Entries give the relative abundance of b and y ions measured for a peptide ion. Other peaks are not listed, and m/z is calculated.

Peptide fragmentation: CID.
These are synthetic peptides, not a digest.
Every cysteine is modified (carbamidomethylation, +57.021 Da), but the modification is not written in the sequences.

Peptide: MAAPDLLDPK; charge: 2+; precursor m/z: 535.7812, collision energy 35
797.44:1.00 [y7]
868.48:0.53 [y8]
274.12:0.47 [b3]
827.40:0.42 [b8]
244.17:0.33 [y2]
434.74:0.29 [y8(2+)]
203.08:0.17 [b2]
939.51:0.16 [y9]
399.22:0.09 [y7(2+)]
712.37:0.08 [b7]
359.19:0.07 [y3]
472.28:0.03 [y4]
599.29:0.02 [b6]
585.36:0.02 [y5]
700.39:0.02 [y6]
486.20:0.01 [b5]
470.26:0.01 [y9(2+)]
371.17:0.01 [b4]
924.45:0.01 [b9]
293.18:0.01 [y5(2+)]
350.70:0.01 [y6(2+)]

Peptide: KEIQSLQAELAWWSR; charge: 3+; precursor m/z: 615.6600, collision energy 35
634.31:1.00 [y4]
570.82:0.81 [b10(2+)]
699.37:0.72 [b12(2+)]
699.40:0.72 [b6]
705.35:0.60 [y5]
606.34:0.59 [b11(2+)]
792.41:0.56 [b13(2+)]
448.23:0.49 [y3]
835.93:0.37 [b14(2+)]
514.27:0.22 [b9(2+)]
818.43:0.19 [y6]
262.15:0.18 [y2]
1027.54:0.11 [b9]
573.79:0.10 [y9(2+)]
827.46:0.10 [b7]
499.29:0.06 [b4]
586.32:0.06 [b5]
371.23:0.06 [b3]
947.47:0.06 [y7]
509.76:0.05 [y8(2+)]
409.72:0.05 [y6(2+)]
1018.51:0.05 [y8]
317.66:0.05 [y4(2+)]
1211.66:0.05 [b11]
474.24:0.04 [y7(2+)]
414.23:0.04 [b7(2+)]
353.18:0.04 [y5(2+)]
898.50:0.03 [b8]
1140.63:0.03 [b10]
737.88:0.03 [y12(2+)]
673.85:0.03 [y11(2+)]
858.94:0.02 [y14(2+)]
794.42:0.02 [y13(2+)]
350.21:0.02 [b6(2+)]
1146.57:0.01 [y9]
175.12:0.01 [y1]
258.14:0.01 [b2]
630.33:0.01 [y10(2+)]
1397.74:0.01 [b12]
293.66:0.01 [b5(2+)]
186.12:0.01 [b3(2+)]
224.62:0.01 [y3(2+)]
1346.69:0.01 [y11]

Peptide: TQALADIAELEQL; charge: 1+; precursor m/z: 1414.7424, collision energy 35
1155.59:1.00 [b11]
1283.65:0.93 [b12]
1026.55:0.74 [b10]
913.46:0.47 [b9]
784.42:0.14 [b8]
713.38:0.14 [b7]
1185.64:0.06 [y11]
815.45:0.05 [y7]
600.30:0.04 [b6]
702.37:0.04 [y6]
930.48:0.04 [y8]
1114.60:0.03 [y10]
1001.51:0.03 [y9]
485.27:0.01 [b5]
631.33:0.01 [y5]
502.29:0.01 [y4]
414.23:0.01 [b4]
1313.69:0.01 [y12]

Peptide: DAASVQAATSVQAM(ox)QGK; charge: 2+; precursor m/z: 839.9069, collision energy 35
965.47:1.00 [y9]
864.42:0.93 [y8]
678.32:0.91 [y6]
1036.51:0.72 [y10]
1235.60:0.64 [y12]
1107.55:0.61 [y11]
550.27:0.60 [y5]
777.39:0.50 [y7]
815.39:0.35 [b9]
714.34:0.34 [b8]
479.23:0.31 [y4]
1129.55:0.30 [b12]
1200.59:0.29 [b13]
643.30:0.26 [b7]
1347.62:0.24 [b14]
1001.49:0.16 [b11]
746.87:0.15 [y15(2+)]
554.28:0.14 [y11(2+)]
711.36:0.13 [y14(2+)]
572.27:0.12 [b6]
332.19:0.11 [y3]
902.42:0.10 [b10]
444.21:0.08 [b5]
667.84:0.06 [y13(2+)]
1532.70:0.04 [b16]
782.39:0.04 [y16(2+)]
618.31:0.04 [y12(2+)]
1334.67:0.03 [y13]
1421.71:0.02 [y14]
345.14:0.02 [b4]
483.24:0.02 [y9(2+)]
258.11:0.01 [b3]
1475.68:0.01 [b15]

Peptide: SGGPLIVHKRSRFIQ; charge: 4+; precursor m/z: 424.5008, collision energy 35
517.65:1.00 [y13(3+)]
536.65:0.95 [y14(3+)]
498.64:0.43 [y12(3+)]
563.33:0.12 [y4]
412.22:0.12 [b5]
585.85:0.08 [y9(2+)]
642.39:0.05 [y10(2+)]
698.93:0.05 [y11(2+)]
145.06:0.03 [b2]
407.23:0.03 [y3]
403.74:0.03 [y6(2+)]
390.90:0.03 [y9(3+)]
467.78:0.02 [y7(2+)]
381.22:0.02 [b8(2+)]
147.08:0.02 [y1]
525.30:0.02 [b6]
357.88:0.02 [y8(3+)]
624.37:0.02 [b7]
466.29:0.01 [y11(3+)]
516.98:0.01 [b14(3+)]
202.08:0.01 [b3]
349.21:0.01 [b10(3+)]
299.14:0.01 [b4]
523.32:0.01 [b10(2+)]
297.18:0.01 [b9(3+)]
428.59:0.01 [y10(3+)]
747.46:0.01 [y12(2+)]
650.36:0.01 [y5]
378.22:0.01 [b11(3+)]
479.28:0.01 [b13(3+)]
260.16:0.01 [y2]
282.17:0.01 [y4(2+)]
804.48:0.01 [y14(2+)]
718.42:0.01 [b13(2+)]
312.19:0.01 [y7(3+)]
761.43:0.01 [b8]
934.56:0.01 [y7]
774.96:0.01 [b14(2+)]
889.53:0.01 [b9]

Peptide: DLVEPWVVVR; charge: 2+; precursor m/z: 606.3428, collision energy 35
755.46:1.00 [y6]
884.50:0.61 [y7]
457.23:0.44 [b4]
328.19:0.29 [b3]
229.12:0.29 [b2]
983.57:0.23 [y8]
492.29:0.19 [y8(2+)]
378.23:0.12 [y6(2+)]
373.26:0.10 [y3]
839.43:0.07 [b7]
442.75:0.06 [y7(2+)]
274.19:0.05 [y2]
938.50:0.05 [b8]
1037.57:0.04 [b9]
472.32:0.02 [y4]
658.40:0.02 [y5]
740.36:0.01 [b6]
175.12:0.01 [y1]
554.28:0.01 [b5]
548.83:0.01 [y9(2+)]
329.71:0.01 [y5(2+)]

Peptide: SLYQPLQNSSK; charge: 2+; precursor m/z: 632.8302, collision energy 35
773.42:1.00 [y7]
532.77:0.49 [y9(2+)]
901.47:0.20 [y8]
492.25:0.18 [b4]
364.19:0.15 [b3]
1064.54:0.08 [y9]
435.22:0.06 [y4]
563.28:0.04 [y5]
451.24:0.03 [y8(2+)]
830.44:0.03 [b7]
201.12:0.03 [b2]
702.38:0.03 [b6]
589.30:0.02 [b5]
589.31:0.02 [y10(2+)]
676.36:0.02 [y6]
321.18:0.02 [y3]
944.48:0.01 [b8]
1031.52:0.01 [b9]
387.21:0.01 [y7(2+)]
234.14:0.01 [y2]
1118.55:0.01 [b10]

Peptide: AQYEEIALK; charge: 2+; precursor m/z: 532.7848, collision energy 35
865.47:1.00 [y7]
200.10:0.37 [b2]
702.40:0.28 [y6]
363.17:0.10 [b3]
918.46:0.08 [b8]
331.23:0.08 [y3]
573.36:0.08 [y5]
805.37:0.05 [b7]
444.32:0.05 [y4]
734.34:0.05 [b6]
260.20:0.04 [y2]
492.21:0.03 [b4]
433.24:0.03 [y7(2+)]
621.25:0.02 [b5]
993.53:0.01 [y8]
287.18:0.01 [y5(2+)]
351.71:0.01 [y6(2+)]
222.66:0.01 [y4(2+)]
147.11:0.01 [y1]

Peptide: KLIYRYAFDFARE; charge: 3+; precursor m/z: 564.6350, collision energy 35
725.86:1.00 [y11(2+)]
782.40:0.60 [y12(2+)]
669.32:0.24 [y10(2+)]
522.27:0.16 [y4]
772.92:0.08 [b12(2+)]
585.82:0.06 [b9(2+)]
637.29:0.05 [y5]
784.36:0.05 [y6]
528.31:0.03 [b8(2+)]
454.77:0.02 [b7(2+)]
587.79:0.02 [y9(2+)]
375.20:0.02 [y3]
242.19:0.01 [b2]
392.68:0.01 [y6(2+)]
659.35:0.01 [b10(2+)]
518.33:0.01 [b4]
355.27:0.01 [b3]
1018.46:0.01 [y8]
674.43:0.01 [b5]
855.40:0.01 [y7]
908.54:0.01 [b7]
304.16:0.01 [y2]
419.25:0.01 [b6(2+)]
319.15:0.01 [y5(2+)]
837.50:0.01 [b6]
1055.60:0.01 [b8]
259.67:0.01 [b4(2+)]
1174.56:0.01 [y9]
428.20:0.01 [y7(2+)]
1170.63:0.01 [b9]
188.10:0.01 [y3(2+)]